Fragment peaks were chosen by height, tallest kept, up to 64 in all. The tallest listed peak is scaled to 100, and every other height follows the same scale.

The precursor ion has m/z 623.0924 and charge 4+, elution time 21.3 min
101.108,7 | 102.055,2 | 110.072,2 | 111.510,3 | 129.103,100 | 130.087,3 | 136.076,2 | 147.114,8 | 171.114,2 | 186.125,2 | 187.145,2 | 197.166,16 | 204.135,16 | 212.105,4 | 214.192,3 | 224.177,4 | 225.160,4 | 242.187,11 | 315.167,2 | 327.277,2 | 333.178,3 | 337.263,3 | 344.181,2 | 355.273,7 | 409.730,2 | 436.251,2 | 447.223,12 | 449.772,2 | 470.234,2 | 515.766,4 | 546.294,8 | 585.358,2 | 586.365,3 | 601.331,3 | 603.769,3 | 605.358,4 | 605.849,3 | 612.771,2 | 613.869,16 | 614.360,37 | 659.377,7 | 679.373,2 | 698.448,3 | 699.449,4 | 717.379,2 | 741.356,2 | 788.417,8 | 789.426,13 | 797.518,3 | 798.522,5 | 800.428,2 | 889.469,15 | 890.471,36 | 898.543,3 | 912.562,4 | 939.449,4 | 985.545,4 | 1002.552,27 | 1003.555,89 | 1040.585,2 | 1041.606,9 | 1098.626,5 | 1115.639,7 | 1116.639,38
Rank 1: IAKPHGVDLNSGVESSPGLKDLQK (60%)
Observed mass: 2488.340 Da
Assigned peaks: 101.108 Imm-K, 102.055 Imm-E, 110.072 Imm-H, 129.103 y1-H2O, 130.087 y1-NH3, 147.114 y1, 409.730 b8^2, 449.772 y8^2, 601.331 y11^2, 614.360 y5-NH3, 679.373 y13^2, 898.543 y8
Likely also present: KILTELVNEGK, 2+, precursor 622.37. Ions: 204.135 y2, 242.187 b2, 333.178 y3, 355.273 b3, 447.223 y4, 546.294 y5, 659.377 y6, 698.448 b6, 788.417 y7, 797.518 b7, 889.469 y8, 1002.552 y9, 1115.639 y10

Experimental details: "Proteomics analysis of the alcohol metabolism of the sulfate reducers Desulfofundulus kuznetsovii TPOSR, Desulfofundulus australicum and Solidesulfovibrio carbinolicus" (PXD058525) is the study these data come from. Recorded for this sample: material: cells; genotype: wild type; treatment: electron donor: methanol; dose: 20 mM; medium: sulfate basal medium with cobalt and vitamin B12; time: mid-exponential phase. Peptides were generated by digestion with trypsin. Acquisition details: instrument Orbitrap Exploris 480, fragmentation HCD.